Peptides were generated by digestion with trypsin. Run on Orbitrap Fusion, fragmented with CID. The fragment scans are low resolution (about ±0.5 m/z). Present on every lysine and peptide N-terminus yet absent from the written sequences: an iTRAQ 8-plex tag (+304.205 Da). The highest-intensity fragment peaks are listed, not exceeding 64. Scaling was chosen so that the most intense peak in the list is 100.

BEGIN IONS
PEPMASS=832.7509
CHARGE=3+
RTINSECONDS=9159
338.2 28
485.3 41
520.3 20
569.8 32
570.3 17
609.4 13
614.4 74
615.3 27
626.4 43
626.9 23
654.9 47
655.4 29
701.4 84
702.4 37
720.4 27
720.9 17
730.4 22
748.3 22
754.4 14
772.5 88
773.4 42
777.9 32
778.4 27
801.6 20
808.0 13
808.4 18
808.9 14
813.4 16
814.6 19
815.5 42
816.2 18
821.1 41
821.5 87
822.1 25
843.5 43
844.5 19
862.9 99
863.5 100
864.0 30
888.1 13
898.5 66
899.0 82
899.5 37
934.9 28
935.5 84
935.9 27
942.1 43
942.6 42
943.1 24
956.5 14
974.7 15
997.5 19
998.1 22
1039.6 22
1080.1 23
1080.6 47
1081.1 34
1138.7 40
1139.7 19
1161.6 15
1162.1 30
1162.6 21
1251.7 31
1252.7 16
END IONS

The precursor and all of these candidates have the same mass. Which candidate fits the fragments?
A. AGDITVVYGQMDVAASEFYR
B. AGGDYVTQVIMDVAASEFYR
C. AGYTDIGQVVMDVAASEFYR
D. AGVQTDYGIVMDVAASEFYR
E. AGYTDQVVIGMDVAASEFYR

E, peptide AGYTDQVVIGMDVAASEFYR. Per candidate, the matched b and y ions number 8 for A, 8 for B, 7 for C, 8 for D and 10 for E.

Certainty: near certain
Assignments: 338.2 y2, 485.3 y3, 614.4 y4, 701.4 y5, 772.5 y6, 843.5 y7, 942.6 y8, 1039.6 b7, 1138.7 b8, 1251.7 b9, 654.9 b10(2+), 777.9 b12(2+), 862.9 b14(2+), 898.5 b15(2+), 942.1 b16(2+), 1080.1 b18(2+), 1161.6 b19(2+), 754.4 y6-H2O, 997.5 b17-H2O(2+), 720.4 b11(2+) or y13-H2O(2+), 615.3 y4 M+1, 702.4 y5 M+1, 773.4 y6 M+1, 844.5 y7 M+1, 1139.7 b8 M+1, 1252.7 b9 M+1